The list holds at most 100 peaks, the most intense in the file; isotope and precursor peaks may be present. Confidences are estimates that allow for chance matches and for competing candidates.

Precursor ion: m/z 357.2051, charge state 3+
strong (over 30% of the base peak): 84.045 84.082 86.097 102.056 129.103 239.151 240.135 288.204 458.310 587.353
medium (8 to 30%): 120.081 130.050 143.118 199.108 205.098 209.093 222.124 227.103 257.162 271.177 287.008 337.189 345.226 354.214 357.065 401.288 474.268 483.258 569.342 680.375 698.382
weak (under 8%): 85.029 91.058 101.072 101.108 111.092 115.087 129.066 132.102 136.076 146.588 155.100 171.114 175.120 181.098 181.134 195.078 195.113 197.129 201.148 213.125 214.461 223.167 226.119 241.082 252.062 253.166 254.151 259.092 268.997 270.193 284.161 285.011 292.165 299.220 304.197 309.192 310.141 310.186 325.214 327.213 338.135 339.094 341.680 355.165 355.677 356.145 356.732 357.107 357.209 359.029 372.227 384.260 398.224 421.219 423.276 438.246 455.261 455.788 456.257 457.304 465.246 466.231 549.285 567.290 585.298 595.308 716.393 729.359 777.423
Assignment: KQPEEGLRL
ID confidence: firm
Alternative assignments: none found
Formula: C46H80N14O15
Calculated monoisotopic mass: 1068.5928 Da
Precursor error: +0.7 ppm
Cleavages seen: 7 of 8
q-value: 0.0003
Residues the ladder does not order: K1-Q2
Labelled peaks: 84.045 immonium E-H2O, 84.082 immonium K-NH3, 86.097 immonium L/I, 101.072 immonium Q, 101.108 a1, 102.056 immonium E, 120.081 b2-H2O++, 132.102 y1, 143.118 int(GL-CO), 171.114 int(GL), 199.108 int(PE-CO), 201.148 y3++, 209.093 int(PE-H2O), 226.119 int(QP), 227.103 int(PE), 239.151 b2-H2O, 240.135 b2-NH3, 241.082 int(EE-H2O), 257.162 b2, 259.092 int(EE), 270.193 y2-H2O, 271.177 y2-NH3, 288.204 y2, 327.213 int(GLR), 337.189 b3-NH3, 338.135 int(PEE-H2O), 354.214 b3, 356.145 int(PEE), 384.260 y3-NH3, 398.224 y7-H2O++, 401.288 y3, 455.261 a4, 456.257 int(EGLR), 458.310 y4, 465.246 b4-H2O, 466.231 b4-NH3, 483.258 b4, 569.342 y5-H2O, 587.353 y5, 698.382 y6-H2O, 716.393 y6

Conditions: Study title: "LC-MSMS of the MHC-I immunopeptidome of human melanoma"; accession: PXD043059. Taxonomy: Homo sapiens. Sample details: extract: MHC class I immunoprecipitated peptides. Was there a digestion step? No, the peptides were measured without protease treatment. Data were collected on orbitrap.